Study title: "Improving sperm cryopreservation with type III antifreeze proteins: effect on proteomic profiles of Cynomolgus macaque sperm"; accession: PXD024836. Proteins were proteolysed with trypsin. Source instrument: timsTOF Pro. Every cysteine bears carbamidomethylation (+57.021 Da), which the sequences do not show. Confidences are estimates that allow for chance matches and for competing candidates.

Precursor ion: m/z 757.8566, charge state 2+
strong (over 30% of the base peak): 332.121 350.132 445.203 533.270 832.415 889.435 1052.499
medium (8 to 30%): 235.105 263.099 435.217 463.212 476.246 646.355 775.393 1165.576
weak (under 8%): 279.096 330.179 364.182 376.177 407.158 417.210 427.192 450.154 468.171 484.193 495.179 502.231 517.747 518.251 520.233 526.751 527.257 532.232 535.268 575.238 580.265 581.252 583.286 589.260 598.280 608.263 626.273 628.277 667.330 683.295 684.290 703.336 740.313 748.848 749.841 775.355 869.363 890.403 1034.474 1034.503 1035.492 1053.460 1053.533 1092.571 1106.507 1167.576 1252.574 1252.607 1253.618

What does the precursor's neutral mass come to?
A neutral mass of 1513.699 Da follows from (m/z − 1.00728) × 2.

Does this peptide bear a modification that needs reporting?
The answer is no.

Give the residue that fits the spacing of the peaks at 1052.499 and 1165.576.
Subtraction gives 113.077, which matches the residue mass of leucine or isoleucine (L/I) (113.084).

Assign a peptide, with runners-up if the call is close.
DFSIYGGELGPTMK - near certain

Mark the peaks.
235.105 -> a2 | 263.099 -> b2 | 332.121 -> b3-H2O | 350.132 -> b3 | 364.182 -> SIY internal | 435.217 -> a4 | 445.203 -> b4-H2O | 463.212 -> b4 | 476.246 -> y4 | 517.747 -> y10-H2O^2 | 518.251 -> y10-H2O^2 iso1 | 526.751 -> y10^2 | 533.270 -> y5 | 583.286 -> y11^2 | 598.280 -> a5 | 608.263 -> b5-H2O | 626.273 -> b5 | 646.355 -> y6 | 683.295 -> b6 | 740.313 -> b7 | 748.848 -> prec-H2O^2 | 775.393 -> y7 | 832.415 -> y8 | 869.363 -> b8 | 889.435 -> y9 | 1034.474 -> y10-H2O | 1052.499 -> y10 | 1165.576 -> y11 | 1252.607 -> y12 | 1253.618 -> y12 iso1